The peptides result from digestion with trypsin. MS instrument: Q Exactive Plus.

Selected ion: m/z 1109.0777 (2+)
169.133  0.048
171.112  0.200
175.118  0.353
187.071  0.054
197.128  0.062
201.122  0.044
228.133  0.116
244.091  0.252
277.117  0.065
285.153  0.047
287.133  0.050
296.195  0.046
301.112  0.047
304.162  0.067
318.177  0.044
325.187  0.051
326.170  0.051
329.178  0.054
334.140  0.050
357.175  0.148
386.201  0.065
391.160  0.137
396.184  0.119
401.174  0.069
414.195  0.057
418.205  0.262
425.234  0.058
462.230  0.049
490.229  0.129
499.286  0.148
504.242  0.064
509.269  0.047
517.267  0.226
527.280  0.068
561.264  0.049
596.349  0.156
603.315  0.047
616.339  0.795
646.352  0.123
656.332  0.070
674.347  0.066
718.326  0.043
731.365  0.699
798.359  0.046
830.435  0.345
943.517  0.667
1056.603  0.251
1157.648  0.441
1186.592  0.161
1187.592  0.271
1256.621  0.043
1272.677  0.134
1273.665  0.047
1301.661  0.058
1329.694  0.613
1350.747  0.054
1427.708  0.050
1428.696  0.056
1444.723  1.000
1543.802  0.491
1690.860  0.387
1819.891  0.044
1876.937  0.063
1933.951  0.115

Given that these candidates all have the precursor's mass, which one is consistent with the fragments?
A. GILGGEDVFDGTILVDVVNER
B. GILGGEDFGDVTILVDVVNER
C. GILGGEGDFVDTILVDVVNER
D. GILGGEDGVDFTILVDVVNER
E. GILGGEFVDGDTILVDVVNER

Candidate E, GILGGEFVDGDTILVDVVNER.

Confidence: very high, 99%
Explained peaks:
mz,ion
1444.723,y13
616.339,y5
731.365,y6
943.517,y8
1329.694,y12
1543.802,y14
1157.648,y10
1690.860,y15
175.118,y1
830.435,y7
418.205,y3
244.091,internal NE
1056.603,y9
517.267,y4
171.112,b2
357.175,internal LGGE
499.286,a6
391.160,internal GGEF
1272.677,y11
646.352,a7
228.133,internal LGG
1933.951,y18
656.332,b7-H2O
401.174,y3-NH3
527.280,b6
304.162,y2
674.347,b7
277.117,internal EF
1876.937,y17
187.071,internal GE
287.133,y2-NH3
1427.708,y13-NH3
334.140,internal GEF
509.269,b6-H2O
1819.891,y16
1256.621,b13-H2O